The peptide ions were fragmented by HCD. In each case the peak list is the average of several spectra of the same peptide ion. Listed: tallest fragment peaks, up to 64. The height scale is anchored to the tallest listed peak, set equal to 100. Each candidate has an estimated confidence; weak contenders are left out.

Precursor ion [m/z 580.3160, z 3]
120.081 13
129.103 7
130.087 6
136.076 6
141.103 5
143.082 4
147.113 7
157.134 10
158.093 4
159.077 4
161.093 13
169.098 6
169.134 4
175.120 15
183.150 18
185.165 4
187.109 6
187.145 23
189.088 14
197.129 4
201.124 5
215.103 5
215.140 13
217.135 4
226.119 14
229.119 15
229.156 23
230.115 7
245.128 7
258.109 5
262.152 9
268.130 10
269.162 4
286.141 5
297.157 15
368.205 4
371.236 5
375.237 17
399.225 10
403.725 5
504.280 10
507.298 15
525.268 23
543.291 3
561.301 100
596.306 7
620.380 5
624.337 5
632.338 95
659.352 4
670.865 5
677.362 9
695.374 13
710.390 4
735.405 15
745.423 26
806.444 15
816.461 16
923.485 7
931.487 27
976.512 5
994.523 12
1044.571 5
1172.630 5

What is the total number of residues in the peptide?
18 residues in total.

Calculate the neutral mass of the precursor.
1737.926 Da, the result of (m/z minus 1.00728) times 3.

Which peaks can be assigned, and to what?
- int(PA-CO), 141.103
- y1-NH3, 158.093
- a2, 161.093
- int(PA), 169.098
- y1, 175.120
- b2, 189.088
- int(LS), 201.124
- int(PAG), 226.119
- int(ID), 229.119
- y2-NH3, 245.128
- int(AGE), 258.109
- y2, 262.152
- b3-H2O, 268.130
- b3, 286.141
- int(PAGA), 297.157
- a4, 371.236
- y3, 375.237
- b4, 399.225
- y4, 504.280
- int(PLPAGA), 507.298
- int(PAGAID), 525.268
- y5-H2O, 543.291
- y5, 561.301
- b7, 624.337
- y6, 632.338
- y14 2+, 670.865
- b8-H2O, 677.362
- b8, 695.374
- y7, 745.423
- y8, 816.461
- b10, 923.485
- y9, 931.487
- b11-H2O, 976.512
- b11, 994.523
- y10, 1044.571
- y12, 1172.630

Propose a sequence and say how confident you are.
TSPLPAGAIDALAGELSR
Confidence: confident
Alternatives: none close

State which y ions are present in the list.
y1, y2, y3, y4, y5, y6, y7, y8, y9, y10, y12 and y14.

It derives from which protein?
DNA damage-inducible protein I (dinI, P0ABR1), residues 10 to 27.